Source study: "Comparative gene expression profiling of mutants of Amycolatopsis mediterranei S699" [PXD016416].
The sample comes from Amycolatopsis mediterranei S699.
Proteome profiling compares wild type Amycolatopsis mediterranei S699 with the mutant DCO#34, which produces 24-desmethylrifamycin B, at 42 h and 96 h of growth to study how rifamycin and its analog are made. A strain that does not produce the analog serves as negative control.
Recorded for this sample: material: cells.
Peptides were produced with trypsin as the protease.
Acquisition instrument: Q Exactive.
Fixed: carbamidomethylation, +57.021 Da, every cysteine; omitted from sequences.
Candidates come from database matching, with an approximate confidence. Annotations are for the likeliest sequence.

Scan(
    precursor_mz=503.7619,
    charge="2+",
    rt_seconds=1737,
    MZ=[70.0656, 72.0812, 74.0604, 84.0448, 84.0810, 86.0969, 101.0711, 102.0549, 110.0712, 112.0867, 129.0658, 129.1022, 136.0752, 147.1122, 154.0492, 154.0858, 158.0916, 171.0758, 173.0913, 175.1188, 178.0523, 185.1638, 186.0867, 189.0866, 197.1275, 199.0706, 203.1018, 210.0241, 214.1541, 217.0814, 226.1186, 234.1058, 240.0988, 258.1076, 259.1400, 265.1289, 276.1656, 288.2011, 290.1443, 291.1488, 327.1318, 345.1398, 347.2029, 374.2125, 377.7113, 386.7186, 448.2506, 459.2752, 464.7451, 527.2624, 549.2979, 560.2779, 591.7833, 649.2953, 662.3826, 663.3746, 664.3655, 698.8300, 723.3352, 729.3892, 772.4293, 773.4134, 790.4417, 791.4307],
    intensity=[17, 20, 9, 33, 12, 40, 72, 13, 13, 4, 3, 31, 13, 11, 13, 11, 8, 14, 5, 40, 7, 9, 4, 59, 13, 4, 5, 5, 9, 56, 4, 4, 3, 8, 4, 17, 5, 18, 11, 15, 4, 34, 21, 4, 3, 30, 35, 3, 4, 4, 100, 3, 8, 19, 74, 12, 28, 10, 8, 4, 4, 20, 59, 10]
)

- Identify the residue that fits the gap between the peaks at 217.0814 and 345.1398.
  The step is 128.0584; glutamine (Q) has residue mass 128.0586 and matches it.

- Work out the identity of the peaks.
  - 74.0604: T immonium
- 84.0448: E-18 immonium
- 86.0969: L/I immonium
- 101.0711: Q immonium
- 102.0549: E immonium
- 112.0867: R-17 immonium
- 158.0916: y1-17
- 173.0913: internal TA
- 175.1188: y1
- 189.0866: a2
- 199.0706: b2-18
- 203.1018: internal TT
- 217.0814: b2
- 240.0988: internal EQ-18
- 258.1076: internal EQ
- 259.1400: y2-17
- 276.1656: y2
- 327.1318: b3-18
- 345.1398: b3
- 347.2029: y3
- 386.7186: y7-18(2+)
- 448.2506: y4
- 549.2979: y5
- 662.3826: y6
- 772.4293: y7-18
- 773.4134: y7-17
- 790.4417: y7

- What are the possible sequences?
  SEQLTTATR 0.99

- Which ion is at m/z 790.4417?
  That's y7 at m/z 790.4417, in other words the last 7 residues (QLTTATR), charge 1+.

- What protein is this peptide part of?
  TetR family transcriptional regulator (RAM_25310, A0A9R0NZN8), residues 121 to 129.

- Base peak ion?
  At m/z 549.2979 the ion is y5, which denotes the last 5 residues (TTATR), charge 1+.

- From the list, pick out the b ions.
  b2 and b3.